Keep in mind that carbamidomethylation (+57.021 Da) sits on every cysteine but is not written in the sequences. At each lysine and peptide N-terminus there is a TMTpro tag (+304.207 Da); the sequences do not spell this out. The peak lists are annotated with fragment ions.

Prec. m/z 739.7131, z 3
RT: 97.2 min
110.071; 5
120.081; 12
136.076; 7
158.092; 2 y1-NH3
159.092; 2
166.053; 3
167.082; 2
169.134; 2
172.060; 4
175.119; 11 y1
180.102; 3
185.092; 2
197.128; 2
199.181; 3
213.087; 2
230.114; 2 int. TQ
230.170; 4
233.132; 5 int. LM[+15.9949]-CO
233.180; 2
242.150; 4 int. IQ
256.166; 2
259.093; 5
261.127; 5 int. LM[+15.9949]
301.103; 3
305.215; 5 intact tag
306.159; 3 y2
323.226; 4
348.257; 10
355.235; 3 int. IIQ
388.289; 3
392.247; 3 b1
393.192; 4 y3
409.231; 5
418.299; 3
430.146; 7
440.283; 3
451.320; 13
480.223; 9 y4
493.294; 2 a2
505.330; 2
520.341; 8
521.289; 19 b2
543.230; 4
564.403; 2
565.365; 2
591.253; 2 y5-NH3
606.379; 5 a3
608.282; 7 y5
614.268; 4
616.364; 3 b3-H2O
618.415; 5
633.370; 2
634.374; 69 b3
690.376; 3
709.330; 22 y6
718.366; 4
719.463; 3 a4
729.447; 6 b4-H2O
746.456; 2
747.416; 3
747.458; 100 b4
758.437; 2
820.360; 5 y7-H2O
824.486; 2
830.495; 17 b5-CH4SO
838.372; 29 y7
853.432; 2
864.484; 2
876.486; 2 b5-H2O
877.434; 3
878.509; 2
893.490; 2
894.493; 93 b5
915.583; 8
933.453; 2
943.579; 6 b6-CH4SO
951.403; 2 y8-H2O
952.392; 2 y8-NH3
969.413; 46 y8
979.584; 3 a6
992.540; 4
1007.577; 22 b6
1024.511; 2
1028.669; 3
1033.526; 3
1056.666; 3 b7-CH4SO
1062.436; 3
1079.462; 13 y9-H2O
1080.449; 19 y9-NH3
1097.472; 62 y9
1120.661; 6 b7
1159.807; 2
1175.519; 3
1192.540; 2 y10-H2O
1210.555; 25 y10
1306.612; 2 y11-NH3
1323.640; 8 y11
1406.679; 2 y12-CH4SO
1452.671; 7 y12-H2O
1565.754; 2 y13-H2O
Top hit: SELLM[+15.9949]IIQMETQSSMR [near certain]
Modified residues: oxidation on M5 | Elemental formula: C86[13C]7H162N22[15N]2O31S3 | Calculated monoisotopic mass: 2216.1176 Da | Backbone bonds with an ion: 15 of 15 | Residues whose order the peaks leave open: none

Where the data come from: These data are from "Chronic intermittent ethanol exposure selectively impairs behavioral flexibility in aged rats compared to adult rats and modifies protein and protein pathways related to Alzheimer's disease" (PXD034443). Taxon: Rattus norvegicus. Experimental condition: material: hippocampus; time: aged (70 weeks old at start); tmt mix: ethanol gavage and water gavage rats; fraction: 9. Enzymatic digestion was performed using trypsin. The experiment used Q Exactive HF as its mass spectrometer.